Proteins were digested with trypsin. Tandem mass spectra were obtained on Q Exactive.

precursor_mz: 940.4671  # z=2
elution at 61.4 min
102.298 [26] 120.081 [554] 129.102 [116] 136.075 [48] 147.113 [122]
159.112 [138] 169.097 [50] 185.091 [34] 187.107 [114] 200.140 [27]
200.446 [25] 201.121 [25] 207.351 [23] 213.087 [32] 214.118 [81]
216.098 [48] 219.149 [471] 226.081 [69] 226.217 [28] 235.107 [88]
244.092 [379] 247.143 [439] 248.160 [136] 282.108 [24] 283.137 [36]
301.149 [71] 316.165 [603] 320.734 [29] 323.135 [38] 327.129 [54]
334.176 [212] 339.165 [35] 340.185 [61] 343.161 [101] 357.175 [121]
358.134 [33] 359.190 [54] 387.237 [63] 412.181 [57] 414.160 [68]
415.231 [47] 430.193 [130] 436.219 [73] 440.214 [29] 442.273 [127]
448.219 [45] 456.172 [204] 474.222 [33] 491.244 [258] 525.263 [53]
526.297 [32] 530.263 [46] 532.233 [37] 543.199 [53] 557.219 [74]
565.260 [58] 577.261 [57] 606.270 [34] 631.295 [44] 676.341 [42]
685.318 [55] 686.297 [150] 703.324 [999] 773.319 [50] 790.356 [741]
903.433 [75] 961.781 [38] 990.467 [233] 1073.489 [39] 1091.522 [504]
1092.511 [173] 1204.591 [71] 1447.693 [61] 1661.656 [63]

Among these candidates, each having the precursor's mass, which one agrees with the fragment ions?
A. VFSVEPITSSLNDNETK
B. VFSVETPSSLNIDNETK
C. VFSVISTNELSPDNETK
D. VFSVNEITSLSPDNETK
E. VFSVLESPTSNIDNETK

Answer: D

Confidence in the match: 99%
Fragment assignments:
ion	m/z
imm F	120.081
y(1)-H2O	129.102
y(1)	147.113
internal SV-CO	159.112
internal SV-H2O	169.097
internal SP	185.091
internal SV	187.107
internal SL	201.121
internal PD	213.087
internal VN	214.118
internal NE-CO	216.098
a(2)	219.149
internal NE-H2O	226.081
internal FS	235.107
internal NE	244.092
b(2)	247.143
y(2)	248.160
internal SVN	301.149
b(3)-H2O	316.165
internal PDN	327.129
b(3)	334.176
internal NEI-H2O	339.165
internal VNE	343.161
internal NEI	357.175
y(3)-H2O	359.190
internal SPDN	414.160
b(4)-H2O	415.231
internal SVNE	430.193
internal FSVN	448.219
internal PDNE	456.172
y(4)-NH3	474.222
y(4)	491.244
b(5)-NH3	530.263
internal PDNET	557.219
y(5)	606.270
y(6)-H2O	685.318
y(6)-NH3	686.297
y(6)	703.324
y(7)-NH3	773.319
y(7)	790.356
y(8)	903.433
y(9)	990.467
y(10)	1091.522
y(11)	1204.591
y(13)	1447.693